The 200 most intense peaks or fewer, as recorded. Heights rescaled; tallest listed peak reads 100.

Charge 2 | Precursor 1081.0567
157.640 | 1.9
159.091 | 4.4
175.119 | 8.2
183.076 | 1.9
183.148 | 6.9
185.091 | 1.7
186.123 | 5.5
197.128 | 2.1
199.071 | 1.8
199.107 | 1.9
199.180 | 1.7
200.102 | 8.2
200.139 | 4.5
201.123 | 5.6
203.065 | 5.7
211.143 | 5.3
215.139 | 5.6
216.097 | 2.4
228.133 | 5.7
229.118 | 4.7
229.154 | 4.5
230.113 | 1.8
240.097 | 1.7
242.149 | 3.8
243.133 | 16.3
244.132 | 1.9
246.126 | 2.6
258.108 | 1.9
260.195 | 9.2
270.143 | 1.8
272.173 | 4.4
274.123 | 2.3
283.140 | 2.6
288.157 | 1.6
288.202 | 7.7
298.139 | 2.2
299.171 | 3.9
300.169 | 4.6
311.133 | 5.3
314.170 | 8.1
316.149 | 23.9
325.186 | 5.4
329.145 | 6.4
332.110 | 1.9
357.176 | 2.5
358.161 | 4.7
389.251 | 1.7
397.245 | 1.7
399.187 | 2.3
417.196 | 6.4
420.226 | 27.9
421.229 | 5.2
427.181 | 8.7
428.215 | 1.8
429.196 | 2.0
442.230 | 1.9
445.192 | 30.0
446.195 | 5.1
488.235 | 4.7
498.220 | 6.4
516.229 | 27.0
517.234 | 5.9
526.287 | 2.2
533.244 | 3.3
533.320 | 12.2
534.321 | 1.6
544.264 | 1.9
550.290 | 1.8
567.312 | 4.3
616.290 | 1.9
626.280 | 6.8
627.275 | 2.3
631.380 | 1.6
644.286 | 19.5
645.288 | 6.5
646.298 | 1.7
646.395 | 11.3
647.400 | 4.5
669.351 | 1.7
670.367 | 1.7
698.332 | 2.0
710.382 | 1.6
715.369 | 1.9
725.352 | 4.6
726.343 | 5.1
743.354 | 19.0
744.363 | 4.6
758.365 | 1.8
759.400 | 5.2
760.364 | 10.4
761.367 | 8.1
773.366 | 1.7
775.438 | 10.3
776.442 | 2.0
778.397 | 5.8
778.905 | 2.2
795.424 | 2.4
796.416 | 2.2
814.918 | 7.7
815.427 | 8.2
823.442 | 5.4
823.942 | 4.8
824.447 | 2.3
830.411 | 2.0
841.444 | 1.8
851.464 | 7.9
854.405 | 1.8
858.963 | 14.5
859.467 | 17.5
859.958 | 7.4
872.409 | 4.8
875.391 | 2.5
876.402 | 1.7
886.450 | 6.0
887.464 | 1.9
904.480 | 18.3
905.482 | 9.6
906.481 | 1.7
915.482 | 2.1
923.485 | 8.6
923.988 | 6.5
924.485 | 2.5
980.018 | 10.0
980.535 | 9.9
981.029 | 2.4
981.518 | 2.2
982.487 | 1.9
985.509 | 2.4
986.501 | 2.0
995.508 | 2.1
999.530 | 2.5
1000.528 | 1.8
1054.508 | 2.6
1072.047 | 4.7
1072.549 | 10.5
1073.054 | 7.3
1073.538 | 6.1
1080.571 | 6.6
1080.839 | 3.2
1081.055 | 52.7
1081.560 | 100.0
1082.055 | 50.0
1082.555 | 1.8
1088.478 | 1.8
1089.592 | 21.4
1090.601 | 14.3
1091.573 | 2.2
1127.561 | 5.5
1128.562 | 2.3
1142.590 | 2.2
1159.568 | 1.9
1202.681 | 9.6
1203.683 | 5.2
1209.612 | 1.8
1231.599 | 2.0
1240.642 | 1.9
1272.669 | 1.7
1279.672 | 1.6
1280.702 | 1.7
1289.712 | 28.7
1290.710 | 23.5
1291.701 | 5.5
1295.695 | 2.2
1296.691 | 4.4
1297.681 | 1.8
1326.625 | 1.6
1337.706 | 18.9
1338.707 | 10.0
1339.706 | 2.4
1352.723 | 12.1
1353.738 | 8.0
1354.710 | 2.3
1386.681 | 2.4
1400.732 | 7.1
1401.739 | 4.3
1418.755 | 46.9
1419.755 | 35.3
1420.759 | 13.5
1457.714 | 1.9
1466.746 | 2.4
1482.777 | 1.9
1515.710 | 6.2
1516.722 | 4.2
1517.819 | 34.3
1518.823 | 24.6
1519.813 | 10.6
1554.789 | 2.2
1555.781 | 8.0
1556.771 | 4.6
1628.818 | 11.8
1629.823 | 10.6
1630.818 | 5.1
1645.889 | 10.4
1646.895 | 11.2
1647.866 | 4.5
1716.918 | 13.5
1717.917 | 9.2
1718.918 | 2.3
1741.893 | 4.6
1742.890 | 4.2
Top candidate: SDLEAQVESLK(+57.02)EELLC(+57.02)LK
Confidence: possible
Lower-ranked matches: SDLEAQVESLK(+57.02)EELIC(+57.02)LK - possible
The I/L forms fit the peaks equally well.
What each peak is, assuming the first: 200.102 = int(AQ), 200.139 = int(QV-CO), 201.123 = int(SL), 203.065 = b2+, 215.139 = int(LE-CO), 228.133 = int(QV), 229.118 = int(DL), 243.133 = int(LE), 246.126 = int(LC(+57.02)-CO), 260.195 = y2+, 274.123 = int(LC(+57.02)), 288.157 = a3+, 298.139 = b3-H2O+, 299.171 = int(AQV), 311.133 = int(EAQ-H2O), 314.170 = int(LEA), 316.149 = b3+, 329.145 = int(EAQ), 357.176 = int(QVE), 358.161 = int(DLE), 417.196 = a4+, 420.226 = y3+, 421.229 = y3+ isotope, 427.181 = b4-H2O+, 428.215 = int(EAQV), 429.196 = int(DLEA), 442.230 = int(LEAQ), 445.192 = b4+, 446.195 = b4+ isotope, 488.235 = a5+, 498.220 = b5-H2O+, 516.229 = b5+, 517.234 = b5+ isotope, 533.320 = y4+, 534.321 = y4+ isotope, 616.290 = a6+, 626.280 = b6-H2O+, 644.286 = b6+, 645.288 = b6+ isotope, 646.395 = y5+, 647.400 = y5+ isotope, 725.352 = b7-H2O+, 726.343 = b7-NH3+, 743.354 = b7+, 744.363 = b7+ isotope, 758.365 = b13++, 775.438 = y6+, 776.442 = y6+ isotope, 814.918 = b14++, 815.427 = b14++ isotope, 823.442 = y13++, 823.942 = y13++ isotope, 824.447 = y13++ 2nd isotope, 858.963 = y14++, 859.467 = y14++ isotope, 872.409 = b8+, 904.480 = y7+, 905.482 = y7+ isotope, 906.481 = y7+ 2nd isotope, 923.485 = y15++, 923.988 = y15++ isotope, 924.485 = y15++ 2nd isotope, 980.018 = y16++, 1054.508 = b10-H2O+, 1072.047 = precursor-H2O++, 1072.549 = precursor-NH3++, 1073.054 = precursor-NH3++ isotope, 1081.055 = precursor++, 1081.560 = precursor++ isotope, 1082.055 = precursor++ 2nd isotope, 1082.555 = precursor++ 3rd isotope, 1089.592 = y8+, 1090.601 = y8+ isotope, 1202.681 = y9+, 1203.683 = y9+ isotope, 1272.669 = y10-NH3+, 1289.712 = y10+, 1290.710 = y10+ isotope, 1386.681 = b12+, 1400.732 = y11-H2O+, 1401.739 = y11-H2O+ isotope, 1418.755 = y11+, 1419.755 = y11+ isotope, 1420.759 = y11+ 2nd isotope, 1515.710 = b13+, 1516.722 = b13+ isotope, 1517.819 = y12+, 1518.823 = y12+ isotope, 1519.813 = y12+ 2nd isotope, 1628.818 = b14+, 1629.823 = b14+ isotope, 1630.818 = b14+ 2nd isotope, 1645.889 = y13+, 1646.895 = y13+ isotope, 1716.918 = y14+, 1717.917 = y14+ isotope, 1718.918 = y14+ 2nd isotope, 1741.893 = b15+, 1742.890 = b15+ isotope

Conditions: The sample was taken from Homo sapiens. Protease used: trypsin. The spectra come from Q Exactive, and fragmentation was by HCD.